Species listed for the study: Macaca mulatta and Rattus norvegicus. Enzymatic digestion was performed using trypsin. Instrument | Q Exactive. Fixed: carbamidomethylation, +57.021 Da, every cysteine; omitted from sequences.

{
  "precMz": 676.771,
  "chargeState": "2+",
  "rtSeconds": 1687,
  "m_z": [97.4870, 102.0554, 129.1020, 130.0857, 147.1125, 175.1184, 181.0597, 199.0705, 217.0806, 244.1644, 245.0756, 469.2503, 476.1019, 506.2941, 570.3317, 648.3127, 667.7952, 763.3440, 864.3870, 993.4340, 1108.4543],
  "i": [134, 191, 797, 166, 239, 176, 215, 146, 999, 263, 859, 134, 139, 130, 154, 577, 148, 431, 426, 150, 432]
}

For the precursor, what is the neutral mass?
The value is 1351.527 Da, the product of (m/z − 1.00728) and 2.

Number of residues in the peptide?
A total of 12 residues.

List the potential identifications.
DEDETDGSEEVK
Match confidence: 0.99

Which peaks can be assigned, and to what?
217.0806 is a2 | 245.0756 is b2 | 129.1020 is y1-H2O | 648.3127 is y6 | 1108.4543 is y10 | 763.3440 is y7 | 864.3870 is y8 | 147.1125 is y1 | 102.0554 is E immonium | 130.0857 is y1-NH3 | 993.4340 is y9

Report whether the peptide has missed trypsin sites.
Count: 0.